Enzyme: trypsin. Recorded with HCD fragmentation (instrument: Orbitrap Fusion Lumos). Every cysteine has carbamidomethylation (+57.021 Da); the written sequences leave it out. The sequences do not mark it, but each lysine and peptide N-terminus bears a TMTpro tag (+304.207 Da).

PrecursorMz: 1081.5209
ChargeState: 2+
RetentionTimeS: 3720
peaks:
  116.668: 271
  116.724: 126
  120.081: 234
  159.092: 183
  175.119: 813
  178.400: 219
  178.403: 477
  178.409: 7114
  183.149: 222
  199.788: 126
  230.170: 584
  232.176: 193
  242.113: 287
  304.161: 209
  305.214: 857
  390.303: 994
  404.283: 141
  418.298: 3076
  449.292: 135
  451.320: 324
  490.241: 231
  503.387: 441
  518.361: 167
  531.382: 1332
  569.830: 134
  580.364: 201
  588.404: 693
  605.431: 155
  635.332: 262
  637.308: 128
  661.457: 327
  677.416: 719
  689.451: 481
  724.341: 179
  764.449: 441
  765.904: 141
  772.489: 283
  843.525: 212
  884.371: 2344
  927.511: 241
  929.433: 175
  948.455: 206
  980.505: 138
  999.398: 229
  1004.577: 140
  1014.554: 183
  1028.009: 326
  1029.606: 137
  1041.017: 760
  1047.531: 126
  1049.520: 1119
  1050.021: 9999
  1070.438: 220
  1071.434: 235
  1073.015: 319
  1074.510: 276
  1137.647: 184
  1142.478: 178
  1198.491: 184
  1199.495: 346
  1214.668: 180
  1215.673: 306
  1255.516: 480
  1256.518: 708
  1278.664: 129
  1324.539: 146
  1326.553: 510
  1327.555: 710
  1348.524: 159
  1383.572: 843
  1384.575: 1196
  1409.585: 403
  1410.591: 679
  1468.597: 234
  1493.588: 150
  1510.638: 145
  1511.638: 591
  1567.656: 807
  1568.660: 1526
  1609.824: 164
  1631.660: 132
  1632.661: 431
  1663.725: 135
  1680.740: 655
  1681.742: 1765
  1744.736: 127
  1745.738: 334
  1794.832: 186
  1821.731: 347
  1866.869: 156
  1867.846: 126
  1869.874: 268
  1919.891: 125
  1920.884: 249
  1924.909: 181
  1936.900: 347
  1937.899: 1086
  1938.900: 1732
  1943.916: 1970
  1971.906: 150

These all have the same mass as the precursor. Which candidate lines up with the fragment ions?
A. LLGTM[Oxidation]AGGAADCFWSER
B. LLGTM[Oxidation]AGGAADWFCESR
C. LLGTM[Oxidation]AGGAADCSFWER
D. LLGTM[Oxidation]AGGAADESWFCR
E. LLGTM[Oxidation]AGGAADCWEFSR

Choose C, LLGTM[Oxidation]AGGAADCSFWER.

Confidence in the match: almost certain
Labelled peaks: 120.081 is immonium F, 159.092 is immonium W, 175.119 is y_1, 304.161 is y_2, 305.214 is tag ion, 390.303 is a_1, 418.298 is b_1, 490.241 is y_3, 503.387 is a_2, 531.382 is b_2, 588.404 is b_3, 637.308 is y_4, 661.457 is a_4, 689.451 is b_4, 724.341 is y_5, 772.489 is b_5-64, 843.525 is b_6-64, 884.371 is y_6, 999.398 is y_7, 1049.520 is precursor-64^2, 1070.438 is y_8, 1071.434 is y_8 isotope, 1073.015 is precursor-17^2, 1198.491 is y_10, 1214.668 is b_11-64, 1255.516 is y_11, 1256.518 is y_11 isotope, 1278.664 is b_11, 1326.553 is y_12, 1327.555 is y_12 isotope, 1409.585 is y_13-64, 1410.591 is y_13-64 isotope, 1510.638 is y_14-64, 1567.656 is y_15-64, 1568.660 is y_15-64 isotope, 1631.660 is y_15, 1680.740 is y_16-64, 1744.736 is y_16